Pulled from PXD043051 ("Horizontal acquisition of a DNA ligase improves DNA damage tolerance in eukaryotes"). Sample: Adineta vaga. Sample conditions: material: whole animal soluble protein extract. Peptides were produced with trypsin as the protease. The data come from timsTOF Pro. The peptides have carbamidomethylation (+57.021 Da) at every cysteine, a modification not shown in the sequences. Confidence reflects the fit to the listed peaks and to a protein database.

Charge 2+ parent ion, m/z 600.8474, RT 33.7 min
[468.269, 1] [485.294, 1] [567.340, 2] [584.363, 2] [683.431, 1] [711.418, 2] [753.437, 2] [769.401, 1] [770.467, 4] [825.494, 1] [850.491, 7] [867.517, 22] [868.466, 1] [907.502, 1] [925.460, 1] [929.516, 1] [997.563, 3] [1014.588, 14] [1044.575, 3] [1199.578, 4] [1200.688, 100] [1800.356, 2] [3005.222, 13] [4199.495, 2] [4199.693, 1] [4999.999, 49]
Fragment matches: 1200.688 is precursor; 867.517 is y8; 1014.588 is y9; 850.491 is y8-NH3; 770.467 is y7; 997.563 is y9-NH3; 753.437 is y7-NH3; 584.363 is y5; 567.340 is y5-NH3; 468.269 is y4-NH3; 485.294 is y4; 929.516 is b9; 683.431 is y6
Proposed sequence: SVFPSVVGRPR
Est. probability: 0.99
Modified residues: none | Elemental formula: C54H89N17O14 | Mass error: +2.3 ppm | Observed mass: 1199.680 Da